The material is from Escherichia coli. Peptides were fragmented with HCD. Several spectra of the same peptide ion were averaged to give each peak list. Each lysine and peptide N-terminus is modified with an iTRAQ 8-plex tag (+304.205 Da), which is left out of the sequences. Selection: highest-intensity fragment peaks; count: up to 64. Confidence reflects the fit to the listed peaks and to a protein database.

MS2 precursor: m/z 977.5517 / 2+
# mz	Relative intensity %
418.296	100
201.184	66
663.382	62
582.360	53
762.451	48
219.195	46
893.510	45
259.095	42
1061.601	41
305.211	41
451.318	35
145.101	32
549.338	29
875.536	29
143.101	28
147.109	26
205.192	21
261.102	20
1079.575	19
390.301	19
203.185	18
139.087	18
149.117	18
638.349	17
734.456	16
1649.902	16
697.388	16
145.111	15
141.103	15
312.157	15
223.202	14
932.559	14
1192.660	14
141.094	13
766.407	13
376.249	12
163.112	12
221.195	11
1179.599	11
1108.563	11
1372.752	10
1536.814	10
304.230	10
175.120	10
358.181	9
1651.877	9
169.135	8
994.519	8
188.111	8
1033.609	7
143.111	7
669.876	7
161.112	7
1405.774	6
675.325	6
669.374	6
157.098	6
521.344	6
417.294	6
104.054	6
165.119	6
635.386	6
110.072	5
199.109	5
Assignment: IMNVLGEPVDMK
Probability: 99%
Mods: only the fixed ones
Elemental formula: C72[13C]14H148N20[15N]2O24S2
Calculated mass: 1953.0889 Da
Intensity explained: 51%
From protein: ATP synthase subunit beta (atpD, P0ABB4)
Stretches of unproven order: P8-V9
Fragment assignments: 104.054 is imm(M); 305.211 is whole tag; 312.157 is int(PVD); 390.301 is a1+; 418.296 is b1+; 451.318 is y1+; 521.344 is a2+; 549.338 is b2+; 582.360 is y2+; 635.386 is a3+; 663.382 is b3+; 697.388 is y3+; 734.456 is a4+; 762.451 is b4+; 875.536 is b5+; 893.510 is y5+; 932.559 is b6+; 1033.609 is a7+; 1061.601 is b7+; 1079.575 is y7+; 1192.660 is y8+; 1372.752 is b10+; 1405.774 is y10+; 1536.814 is y11+